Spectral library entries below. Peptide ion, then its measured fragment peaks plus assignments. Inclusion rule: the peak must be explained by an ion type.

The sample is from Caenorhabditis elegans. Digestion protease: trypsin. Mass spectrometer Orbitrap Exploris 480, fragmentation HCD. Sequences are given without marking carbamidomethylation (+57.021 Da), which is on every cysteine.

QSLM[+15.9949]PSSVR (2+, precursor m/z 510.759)
173.128 | 29 "internal-SL-28"
175.118 | 95 "y1"
188.102 | 43 "a2"
198.086 | 78 "b2-18"
199.070 | 16 "b2-17"
201.122 | 18 "internal-SL"
216.097 | 68 "b2"
261.126 | 23 "internal-LM[+15.9949]"
273.154 | 56 "y5^2+"
274.185 | 33 "y2"
311.170 | 57 "b3-18"
312.153 | 133 "b3-17"
314.671 | 27 "y6-64^2+"
329.182 | 49 "b3"
346.672 | 49 "y6^2+"
361.219 | 30 "y3"
403.214 | 15 "y7^2+"
448.250 | 36 "y4"
458.204 | 42 "b4-18"
459.190 | 63 "b4-17"
476.216 | 15 "b4"
478.758 | 37 "precursor-64^2+"
501.753 | 485 "precursor-18^2+"
527.292 | 27 "y5-18"
528.276 | 35 "y5-17"
545.301 | 999 "y5"
628.338 | 97 "y6-64"
692.337 | 134 "y6"
741.423 | 104 "y7-64"
805.419 | 88 "y7"
828.460 | 38 "y8-64"
892.450 | 50 "y8"
Probability correct: 99%

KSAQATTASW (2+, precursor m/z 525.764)
159.076 | 29 "internal-SA"
159.091 | 430 "immonium W"
173.091 | 28 "internal-AT"
187.087 | 31 "y1-18"
200.102 | 22 "internal-AQ"
205.096 | 999 "y1"
260.122 | 21 "internal-TAS"
274.117 | 85 "y2-18"
287.172 | 21 "b3"
292.128 | 767 "y2"
335.678 | 79 "b7-18^2+"
345.155 | 32 "y3-18"
363.164 | 34 "y3"
398.203 | 36 "b4-17"
415.225 | 23 "b4"
446.202 | 23 "y4-18"
458.272 | 20 "a5"
486.267 | 71 "b5"
516.759 | 55 "precursor-18^2+"
569.301 | 71 "b6-18"
587.310 | 74 "b6"
670.350 | 119 "b7-18"
688.359 | 120 "b7"
731.402 | 44 "a8"
741.390 | 126 "b8-18"
742.375 | 71 "b8-17"
759.395 | 339 "b8"
828.418 | 197 "b9-18"
846.431 | 293 "b9"
Probability correct: 99%

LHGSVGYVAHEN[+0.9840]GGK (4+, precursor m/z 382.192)
129.102 | 518 "y1-18"
130.086 | 180 "y1-17"
136.075 | 999 "immonium Y"
147.112 | 310 "y1"
251.148 | 224 "b2"
261.156 | 166 "y3"
308.170 | 129 "b3"
321.644 | 454 "y6^2+"
357.162 | 410 "y7^2+"
376.181 | 161 "y4"
377.191 | 136 "b4-18"
395.203 | 189 "b4"
406.697 | 350 "y8^2+"
505.218 | 180 "y5"
533.277 | 137 "b6-18"
551.292 | 193 "b6"
642.276 | 169 "y6"
713.318 | 261 "y7"
Probability correct: 98%